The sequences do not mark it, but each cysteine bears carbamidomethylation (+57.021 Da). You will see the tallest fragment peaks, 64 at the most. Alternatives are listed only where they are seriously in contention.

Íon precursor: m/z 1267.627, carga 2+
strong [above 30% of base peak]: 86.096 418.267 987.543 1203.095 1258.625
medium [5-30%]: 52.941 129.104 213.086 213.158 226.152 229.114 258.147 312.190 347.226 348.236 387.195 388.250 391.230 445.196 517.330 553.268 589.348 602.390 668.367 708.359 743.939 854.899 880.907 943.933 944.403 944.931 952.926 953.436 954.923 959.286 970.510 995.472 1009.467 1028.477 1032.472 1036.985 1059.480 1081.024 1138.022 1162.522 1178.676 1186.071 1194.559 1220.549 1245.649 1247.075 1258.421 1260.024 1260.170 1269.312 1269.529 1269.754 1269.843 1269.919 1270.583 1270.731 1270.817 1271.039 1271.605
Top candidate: ETRPLAFQCDTLDNNEIVASIK
Match probability: 0.90
Next best: nothing close
Calculated monoisotopic mass: 2533.2483 Da | Intensity explained: 53% | Bond coverage: 10 of 21 | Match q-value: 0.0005 | Protein match: Sperm acrosome associated 1 (SPACA1, A0A9L0SUM9) | Position in protein: 181-202
Annotation: 86.096 L/I immonium; 213.086 b2-H2O; 213.158 internal IV; 229.114 internal LD; 347.226 y3; 387.195 b3; 418.267 y4; 517.330 y5; 668.367 b6; 943.933 b16-H2O^2; 944.403 b16-NH3^2; 952.926 b16^2; 953.436 b16^2 M+1; 970.510 y9-NH3; 987.543 y9; 1009.467 b17^2; 1138.022 b20^2; 1186.071 b21-NH3^2; 1194.559 b21^2; 1203.095 y21^2; 1258.625 precursor-H2O^2

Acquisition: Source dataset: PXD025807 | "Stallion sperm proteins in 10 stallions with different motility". The sample derives from Equus caballus. Sperm proteins digested with trypsin; peptides separated on an AdvanceBio Peptide Mapping C18 column (65 min acetonitrile gradient) and analysed on an Agilent Q-TOF in positive ESI with auto MS/MS, label-free. Sample conditions: material: spermatozoa; method: reversed-phase UHPLC, positive ESI, Q-TOF, auto MS/MS, label-free. Protein cleavage by trypsin. Note that fragmentation was by CID.